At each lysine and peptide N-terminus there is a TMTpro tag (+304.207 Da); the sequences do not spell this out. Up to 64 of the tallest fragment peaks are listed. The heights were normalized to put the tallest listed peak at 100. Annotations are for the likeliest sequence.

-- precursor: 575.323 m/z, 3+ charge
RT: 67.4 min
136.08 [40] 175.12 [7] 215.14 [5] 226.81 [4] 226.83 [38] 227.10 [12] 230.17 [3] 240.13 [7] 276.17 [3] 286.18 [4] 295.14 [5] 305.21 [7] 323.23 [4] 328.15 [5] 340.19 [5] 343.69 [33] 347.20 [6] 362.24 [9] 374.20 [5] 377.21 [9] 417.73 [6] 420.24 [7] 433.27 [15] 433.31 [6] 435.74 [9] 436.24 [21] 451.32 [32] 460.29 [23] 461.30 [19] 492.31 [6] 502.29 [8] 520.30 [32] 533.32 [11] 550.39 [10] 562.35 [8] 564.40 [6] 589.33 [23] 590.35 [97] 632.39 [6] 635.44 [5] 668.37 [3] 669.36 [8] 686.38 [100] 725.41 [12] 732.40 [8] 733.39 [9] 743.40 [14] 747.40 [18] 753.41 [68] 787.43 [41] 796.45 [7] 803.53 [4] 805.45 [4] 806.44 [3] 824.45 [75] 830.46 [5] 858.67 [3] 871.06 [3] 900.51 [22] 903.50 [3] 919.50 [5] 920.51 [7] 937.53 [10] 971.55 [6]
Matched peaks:
y6: 686.38
b3: 590.35
b5: 824.45
b4: 753.41
y7: 787.43
immonium Y: 136.08
y6++: 343.69
y4: 460.29
y5: 589.33
y8: 900.51
b2: 461.30
PE internal: 227.10
a4: 725.41
b6: 937.53
b1: 362.24
y6-NH3: 669.36
a3: 562.35
y1: 175.12
whole tag: 305.21
a5: 796.45
y9: 971.55
a2: 433.31
y3: 347.20
TPE internal: 328.15
IT internal: 215.14
PEI internal: 340.19
AIT internal: 286.18
y2: 276.17
y6-H2O: 668.37
Ranked matches:
  GVEYAITPEIATR, probability 0.99
Modified residues: only the fixed ones; Molecular formula: C71[13C]7H127N17[15N]2O24; Matched intensity: 67%; Backbone bonds with an ion: 12 of 12; Neutral mass: 1722.947 Da; Peptide ends: one end was not made by the enzyme; Order not fixed by the main ion series: none

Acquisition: The sample was digested using trypsin. Acquisition was done on Orbitrap Fusion Lumos.